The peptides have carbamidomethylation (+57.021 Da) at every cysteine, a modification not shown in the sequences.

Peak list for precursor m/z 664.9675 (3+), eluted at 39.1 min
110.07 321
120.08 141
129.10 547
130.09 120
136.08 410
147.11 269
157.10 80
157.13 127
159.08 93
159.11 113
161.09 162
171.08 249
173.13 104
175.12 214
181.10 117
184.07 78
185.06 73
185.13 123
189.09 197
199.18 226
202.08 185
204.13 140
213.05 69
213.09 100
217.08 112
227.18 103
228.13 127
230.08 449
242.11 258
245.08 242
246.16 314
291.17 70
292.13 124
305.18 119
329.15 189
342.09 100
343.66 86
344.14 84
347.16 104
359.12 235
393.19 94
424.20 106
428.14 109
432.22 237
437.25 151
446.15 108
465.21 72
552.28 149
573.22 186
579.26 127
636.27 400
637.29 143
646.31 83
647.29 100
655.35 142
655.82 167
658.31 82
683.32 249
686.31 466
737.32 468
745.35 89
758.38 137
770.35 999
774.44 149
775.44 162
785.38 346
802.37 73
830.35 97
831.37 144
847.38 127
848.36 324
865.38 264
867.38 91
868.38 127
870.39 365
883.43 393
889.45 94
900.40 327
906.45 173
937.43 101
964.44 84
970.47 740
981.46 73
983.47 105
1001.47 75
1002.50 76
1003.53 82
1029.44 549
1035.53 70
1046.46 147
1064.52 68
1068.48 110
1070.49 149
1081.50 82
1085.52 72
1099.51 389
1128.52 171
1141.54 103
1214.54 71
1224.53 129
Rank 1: HGCAFLVDEVQTGGGCTGK 99%
Modifications: only the fixed ones
Chemical formula: C82H129N25O29S2
Precursor mass error: -1.1 ppm
Matched intensity: 32%
Backbone bonds with an ion: 13 of 18
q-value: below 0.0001
Order not shown by the fragments: H1-F5
Interpreted peaks:
* 147.11 = y1
* 204.13 = y2
* 305.18 = y3
* 465.21 = y4
* 579.26 = y6
* 636.27 = y7
* 737.32 = y8
* 865.38 = y9
* 964.44 = y10
* 573.22 = b5
* 686.31 = b6
* 343.66 = b6++
* 785.38 = b7
* 393.19 = b7++
* 900.40 = b8
* 1029.44 = b9
* 1128.52 = b10
* 129.10 = y1-H2O
* 130.09 = y1-NH3
* 847.38 = y9-H2O
* 848.36 = y9-NH3
* 424.20 = y9-H2O++
* 658.31 = a6
* 344.14 = int VDE
* 110.07 = immonium H
* 120.08 = immonium F

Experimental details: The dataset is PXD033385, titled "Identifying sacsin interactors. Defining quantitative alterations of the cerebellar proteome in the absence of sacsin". The study's record names Homo sapiens and Mus musculus. Sample details: strain: C57BL/6; material: cerebellum; genotype: wild type; extract: whole tissue lysate (8 M urea); method: Orbitrap Exploris 480. The protein sample was treated with trypsin for digestion. Fragmented using HCD.